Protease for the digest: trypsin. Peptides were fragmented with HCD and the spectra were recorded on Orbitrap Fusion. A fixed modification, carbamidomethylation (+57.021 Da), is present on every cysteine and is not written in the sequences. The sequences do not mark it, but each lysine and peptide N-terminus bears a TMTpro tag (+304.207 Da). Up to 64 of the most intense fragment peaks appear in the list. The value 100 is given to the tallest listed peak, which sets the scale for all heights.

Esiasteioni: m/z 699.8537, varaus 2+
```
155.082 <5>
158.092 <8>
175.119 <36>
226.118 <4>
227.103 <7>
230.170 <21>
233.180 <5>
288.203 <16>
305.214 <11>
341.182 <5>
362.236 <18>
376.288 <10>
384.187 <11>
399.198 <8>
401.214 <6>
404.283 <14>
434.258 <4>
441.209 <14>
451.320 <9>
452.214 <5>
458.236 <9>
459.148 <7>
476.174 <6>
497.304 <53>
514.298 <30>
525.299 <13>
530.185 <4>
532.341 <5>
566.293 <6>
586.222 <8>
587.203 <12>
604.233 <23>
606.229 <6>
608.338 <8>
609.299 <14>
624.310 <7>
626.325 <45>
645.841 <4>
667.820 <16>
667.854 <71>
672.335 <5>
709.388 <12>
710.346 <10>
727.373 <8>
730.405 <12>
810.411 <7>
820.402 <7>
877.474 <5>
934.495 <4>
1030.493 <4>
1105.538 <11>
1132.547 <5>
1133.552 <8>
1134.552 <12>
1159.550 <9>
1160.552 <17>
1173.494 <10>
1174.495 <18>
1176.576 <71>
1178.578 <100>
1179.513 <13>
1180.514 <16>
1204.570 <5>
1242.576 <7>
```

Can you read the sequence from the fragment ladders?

Precursor (2+) at m/z 699.8537: neutral mass 1397.693 Da.

y ladder, read from the C-terminal end, beginning with water plus a proton (19.018):
y1 175.119: +156.101 = R
y3 401.214: +226.095 = a mass that would fit E + P
y4 458.236: +57.022 = G
y6 626.325: +168.089 = a mass that would fit A + P
y7 727.373: +101.048 = T
Intact peptide (MH+) less the final y ion: 671.33 = an unresolved gap

b ladder, starting at 1.007 for a proton, read from the N-terminus:
b1 362.236: +361.229 = G with the terminal +304.21
b2 525.299: +163.063 = Y
b3 672.335: +147.036 = M(+15.99)

The steps fix GYM[Oxidation]T[gap 168.089]G[gap 226.095]R, where a mass stands for residues that they leave open.

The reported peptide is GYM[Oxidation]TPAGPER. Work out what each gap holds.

- PA: calculated 168.090, observed 168.089
- PE: calculated 226.095, observed 226.095
Its calculated mass is 1397.693 Da, and the precursor gives 1397.693.

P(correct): 0.99
Fragment ions: y1-NH3 at 158.092, y1 at 175.119, internal PAG at 226.118, whole tag at 305.214, b1 at 362.236, y3-NH3 at 384.187, y3 at 401.214, y4-NH3 at 441.209, internal PAGPE at 452.214, y4 at 458.236, a2 at 497.304, b2 at 525.299, b3-CH4SO at 608.338, y6-NH3 at 609.299, y6 at 626.325, parent-CH4SO++ at 667.854, b3 at 672.335, b4-CH4SO at 709.388, y7-NH3 at 710.346, y7 at 727.373, y8-CH4SO at 810.411, b6-CH4SO at 877.474, b7-CH4SO at 934.495